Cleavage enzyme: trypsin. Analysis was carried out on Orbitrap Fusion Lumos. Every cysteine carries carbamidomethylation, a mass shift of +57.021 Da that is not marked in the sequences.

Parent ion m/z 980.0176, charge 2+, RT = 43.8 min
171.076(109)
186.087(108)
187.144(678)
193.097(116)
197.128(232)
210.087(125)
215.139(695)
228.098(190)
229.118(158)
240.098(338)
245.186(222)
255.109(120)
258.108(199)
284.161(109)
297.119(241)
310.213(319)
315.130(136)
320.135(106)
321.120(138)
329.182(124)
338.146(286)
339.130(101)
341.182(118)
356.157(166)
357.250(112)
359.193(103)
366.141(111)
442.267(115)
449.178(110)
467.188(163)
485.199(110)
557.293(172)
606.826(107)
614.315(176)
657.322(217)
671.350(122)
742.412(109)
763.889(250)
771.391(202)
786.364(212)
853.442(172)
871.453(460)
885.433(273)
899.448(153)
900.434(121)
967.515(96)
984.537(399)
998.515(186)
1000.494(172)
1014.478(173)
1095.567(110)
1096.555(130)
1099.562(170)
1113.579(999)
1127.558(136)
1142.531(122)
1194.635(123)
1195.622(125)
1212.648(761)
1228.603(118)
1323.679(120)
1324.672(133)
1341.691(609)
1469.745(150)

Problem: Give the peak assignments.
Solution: int QG (186.09), a2 (187.14), b2-H2O (197.13), b2 (215.14), int EV (229.12), int EQ-H2O (240.10), y2 (245.19), int EQ (258.11), int EQG-H2O (297.12), b3-H2O (310.21), int EQG (315.13), int TIN (329.18), int GSTI (359.19), b4 (442.27), b10^2 (557.29), b11^2 (606.83), b6 (614.32), b12^2 (671.35), b7 (742.41), b14^2 (763.89), b8-H2O (853.44), b8 (871.45), b9-NH3 (967.52), b9 (984.54), b10-H2O (1095.57), b10-NH3 (1096.56), b10 (1113.58), b11-H2O (1194.64), b11-NH3 (1195.62), b11 (1212.65), b12-H2O (1323.68), b12-NH3 (1324.67), b12 (1341.69), b13 (1469.75)

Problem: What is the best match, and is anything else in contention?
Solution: ITINGDKELEVEQGSTIL
P(correct): 0.99

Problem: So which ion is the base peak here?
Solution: The ion b10 accounts for m/z 1113.579: the first 10 residues (ITINGDKELE), charge 1+.